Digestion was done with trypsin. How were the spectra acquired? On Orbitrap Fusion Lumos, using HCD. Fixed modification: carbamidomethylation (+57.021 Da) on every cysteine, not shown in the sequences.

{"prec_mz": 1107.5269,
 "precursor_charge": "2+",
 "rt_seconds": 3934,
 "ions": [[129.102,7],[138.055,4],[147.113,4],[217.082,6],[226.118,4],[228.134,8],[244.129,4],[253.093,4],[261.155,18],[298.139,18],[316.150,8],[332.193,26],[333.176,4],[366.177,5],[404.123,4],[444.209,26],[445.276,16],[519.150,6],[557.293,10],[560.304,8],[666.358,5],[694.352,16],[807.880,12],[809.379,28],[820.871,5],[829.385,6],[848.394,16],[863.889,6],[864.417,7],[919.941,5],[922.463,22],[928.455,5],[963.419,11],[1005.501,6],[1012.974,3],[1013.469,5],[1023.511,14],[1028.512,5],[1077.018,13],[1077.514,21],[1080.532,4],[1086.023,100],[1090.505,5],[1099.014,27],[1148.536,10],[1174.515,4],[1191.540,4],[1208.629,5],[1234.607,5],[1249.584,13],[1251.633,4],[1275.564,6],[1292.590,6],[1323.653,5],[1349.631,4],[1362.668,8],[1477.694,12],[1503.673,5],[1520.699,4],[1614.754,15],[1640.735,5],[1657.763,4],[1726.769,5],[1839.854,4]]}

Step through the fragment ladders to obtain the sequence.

The neutral mass of the precursor (m/z 1107.5269, 2+) is 2213.039 Da.

y series | from C-terminus | start H2O + H+ (19.018):
y1 147.113: +128.095 = K
y2 261.155: +114.042 = N
y3 332.193: +71.038 = A
y4 445.276: +113.083 = L/I
y5 560.304: +115.028 = D
y7 848.394: +288.090 = a gap (could be C(+57.02) + Q, in either order)
y8 963.419: +115.025 = D
y10 1191.540: +228.121 = a gap (could be D + L/I, or E + V, in either order)
y11 1292.590: +101.050 = T
y13 1520.699: +228.109 = a gap (could be D + L/I, or E + V, or M + P, in either order)
y14 1657.763: +137.064 = H
Step from the last y ion to MH+: 556.28 = a gap (residues unknown)

b series (read from the N-terminus; start 1.007, a proton):
b2 217.082: +216.075 = a gap (could be D + T, or E + S, in either order)
b3 316.150: +99.068 = V
b4 444.209: +128.059 = Q
b5 557.293: +113.084 = L/I
b6 694.352: +137.059 = H
b7 809.379: +115.027 = D
b8 922.463: +113.084 = L/I
b9 1023.511: +101.048 = T
b10 1080.532: +57.021 = G
b11 1251.633: +171.101 = K(+43.01)

That gives <gap 216.075>VQLHDLTGK[Carbamyl]D<gap 288.090>DLANK; these steps do not settle the rest. L stands for leucine or isoleucine, which have the same mass.

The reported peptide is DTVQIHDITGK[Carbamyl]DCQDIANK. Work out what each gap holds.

Gap 216.075 -> DT (216.075)
Gap 288.090 -> C[Carbamidomethyl]Q (288.089)
The whole peptide comes to 2213.038 Da, against 2213.039 measured.

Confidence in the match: probable
Explained peaks:
  129.102 y1-H2O
  147.113 y1
  217.082 b2
  228.134 VQ internal
  244.129 y2-NH3
  253.093 HD internal
  261.155 y2
  298.139 b3-H2O
  316.150 b3
  332.193 y3
  366.177 IHD internal
  404.123 DCQ internal
  444.209 b4
  445.276 y4
  519.150 DCQD internal
  557.293 b5
  560.304 y5
  666.358 a6
  694.352 b6
  809.379 b7
  820.871 y14-NH3++
  829.385 y14++
  848.394 y7
  922.463 b8
  963.419 y8
  1005.501 b9-H2O
  1023.511 b9
  1080.532 b10
  1099.014 prec-NH3++
  1174.515 y10-NH3
  1191.540 y10
  1234.607 b11-NH3
  1251.633 b11
  1275.564 y11-NH3
  1292.590 y11
  1349.631 b12-NH3
  1503.673 y13-NH3
  1520.699 y13
  1640.735 y14-NH3
  1657.763 y14